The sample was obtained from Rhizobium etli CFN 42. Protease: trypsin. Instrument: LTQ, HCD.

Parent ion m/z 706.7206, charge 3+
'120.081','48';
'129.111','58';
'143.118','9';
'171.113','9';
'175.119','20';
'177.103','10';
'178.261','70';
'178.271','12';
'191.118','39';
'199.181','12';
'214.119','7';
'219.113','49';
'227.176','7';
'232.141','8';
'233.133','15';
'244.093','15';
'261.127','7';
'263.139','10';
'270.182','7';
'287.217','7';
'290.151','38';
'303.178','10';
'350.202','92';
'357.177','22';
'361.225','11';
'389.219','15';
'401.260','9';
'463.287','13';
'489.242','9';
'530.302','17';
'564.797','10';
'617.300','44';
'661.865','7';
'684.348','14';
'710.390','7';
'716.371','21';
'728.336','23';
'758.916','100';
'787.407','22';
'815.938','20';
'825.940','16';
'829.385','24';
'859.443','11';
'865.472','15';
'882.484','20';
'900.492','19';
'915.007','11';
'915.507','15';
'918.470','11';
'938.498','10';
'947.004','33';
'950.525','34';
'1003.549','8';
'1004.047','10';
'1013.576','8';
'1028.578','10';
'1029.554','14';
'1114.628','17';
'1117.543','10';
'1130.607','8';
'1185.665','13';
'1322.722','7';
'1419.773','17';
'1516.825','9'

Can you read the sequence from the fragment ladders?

With m/z 706.7206 and charge 3+, the precursor has a neutral mass of 2117.140 Da.

y ladder, read from the C-terminal end, beginning with water plus a proton (19.018):
y1 175.119: +156.101 = R
y2 303.178: +128.059 = Q
y? 489.242: +186.064 = possibly W, or A + D, or E + G (order not shown)
y? 617.300: +128.058 = possibly Q, or A + G (order not shown)
y? 716.371: +99.071 = V
y? 787.407: +71.036 = A
y? 900.492: +113.085 = L/I
y? 1013.576: +113.084 = L/I
y? 1114.628: +101.052 = T
y? 1185.665: +71.037 = A
y? 1322.722: +137.057 = H
y? 1419.773: +97.051 = P
y? 1516.825: +97.052 = P
Interval from the last y ion to the full peptide (MH+): 601.32 = an unresolved gap

Reading from the N-terminal end, the b series starts at a proton (1.007):
b2 219.113: +218.106 = possibly A + F (order not shown)
b3 290.151: +71.038 = A
b4 389.219: +99.068 = V

From b 389.219, y 1516.825 and the neutral mass: 213.11 = possibly G + R, or N + V (order not shown)

From these steps alone: <gap 218.106>AV<gap 213.11>PPHATLLAV<gap 128.058><gap 186.064>QR. Leu and Ile weigh the same, so both are written L.

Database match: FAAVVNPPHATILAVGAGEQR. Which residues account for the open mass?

Gap 218.106 -> FA (218.106)
Gap 213.11 -> VN (213.111)
Gap 128.058 -> GA (128.059)
Gap 186.064 -> GE (186.064)
Peptide mass: 2117.138 Da (calculated).

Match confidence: firm
Assigned peaks: y15++ 758.916, b2 219.113, imm F 120.081, y6 617.300, a2 191.118, b3 290.151, y19++ 950.525, y8 787.407, y7 716.371, y9-H2O 882.484, y1 175.119, y16++ 815.938, y9 900.492, y11 1114.628, y14 1419.773, y17++ 865.472, y18++ isotope 915.507, b4 389.219, y12 1185.665, internal IL-CO 199.181, y18++ 915.007, a4 361.225, y2 303.178, internal AV 171.113, y15 1516.825, internal AV-CO 143.118, y4 489.242, y10 1013.576, internal VN 214.119, y13++ 661.865, y13 1322.722, internal IL 227.176, y14++ 710.390, internal AVV 270.182